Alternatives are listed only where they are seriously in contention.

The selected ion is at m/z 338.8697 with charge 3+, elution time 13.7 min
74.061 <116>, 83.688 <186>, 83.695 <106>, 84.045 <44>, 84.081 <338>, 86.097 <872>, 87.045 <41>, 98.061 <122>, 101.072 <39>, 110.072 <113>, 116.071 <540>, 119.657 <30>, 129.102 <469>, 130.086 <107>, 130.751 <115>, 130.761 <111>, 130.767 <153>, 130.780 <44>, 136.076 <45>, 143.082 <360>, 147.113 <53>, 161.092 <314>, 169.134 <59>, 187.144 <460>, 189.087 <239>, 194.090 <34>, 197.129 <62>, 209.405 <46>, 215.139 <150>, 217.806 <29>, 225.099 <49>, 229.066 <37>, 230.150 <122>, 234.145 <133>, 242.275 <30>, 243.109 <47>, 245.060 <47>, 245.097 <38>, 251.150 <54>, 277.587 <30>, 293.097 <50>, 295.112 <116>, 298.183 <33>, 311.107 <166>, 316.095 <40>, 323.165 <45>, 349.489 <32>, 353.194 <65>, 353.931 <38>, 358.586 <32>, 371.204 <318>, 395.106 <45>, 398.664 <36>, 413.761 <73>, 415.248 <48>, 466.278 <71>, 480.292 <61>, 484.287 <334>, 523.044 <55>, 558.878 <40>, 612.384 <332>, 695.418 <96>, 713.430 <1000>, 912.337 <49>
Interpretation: STITKIHSK
Chance of being right: 99%
Molecular formula: C44H79N13O14
Theoretical neutral mass: 1013.5869 Da
Error: +0.3 ppm
Bonds covered: 7 of 8
Neutral mass: 1013.587 Da
Peak identities:
74.061 <116> "y1^2+", 83.688 <186> "unassigned", 83.695 <106> "unassigned", 84.045 <44> "unassigned", 84.081 <338> "immonium K-17", 86.097 <872> "immonium L/I", 87.045 <41> "unassigned", 98.061 <122> "unassigned", 101.072 <39> "unassigned", 110.072 <113> "immonium H", 116.071 <540> "unassigned", 119.657 <30> "unassigned", 129.102 <469> "y1-18", 130.086 <107> "y1-17", 130.751 <115> "unassigned", 130.761 <111> "unassigned", 130.767 <153> "unassigned", 130.780 <44> "unassigned", 136.076 <45> "unassigned", 143.082 <360> "unassigned", 147.113 <53> "y1", 161.092 <314> "a2", 169.134 <59> "unassigned", 187.144 <460> "int(TI-28)", 189.087 <239> "b2", 194.090 <34> "unassigned", 197.129 <62> "int(TI-18)", 209.405 <46> "unassigned", 215.139 <150> "int(TI)", 217.806 <29> "unassigned", 225.099 <49> "int(HS)", 229.066 <37> "unassigned", 230.150 <122> "int(TK)", 234.145 <133> "y2", 242.275 <30> "unassigned", 243.109 <47> "unassigned", 245.060 <47> "unassigned", 245.097 <38> "unassigned", 251.150 <54> "int(IH)", 277.587 <30> "unassigned", 293.097 <50> "unassigned", 295.112 <116> "unassigned", 298.183 <33> "y5-17^2+", 311.107 <166> "unassigned", 316.095 <40> "unassigned", 323.165 <45> "unassigned", 349.489 <32> "unassigned", 353.194 <65> "y3-18", 353.931 <38> "unassigned", 358.586 <32> "unassigned", 371.204 <318> "y3", 395.106 <45> "unassigned", 398.664 <36> "unassigned", 413.761 <73> "y7^2+", 415.248 <48> "unassigned", 466.278 <71> "y4-18", 480.292 <61> "int(TKIH)", 484.287 <334> "y4", 523.044 <55> "unassigned", 558.878 <40> "unassigned", 612.384 <332> "y5", 695.418 <96> "y6-18", 713.430 <1000> "y6", 912.337 <49> "unassigned"

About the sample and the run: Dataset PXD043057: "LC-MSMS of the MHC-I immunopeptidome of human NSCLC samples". The sample derives from Homo sapiens. Sample details: material: lung tumor tissue; clinical group: non-small cell lung carcinoma; extract: MHC class I immunoprecipitation (W6/32), eluted peptides. The peptides were not produced by a protease digestion step. Which instrument? orbitrap.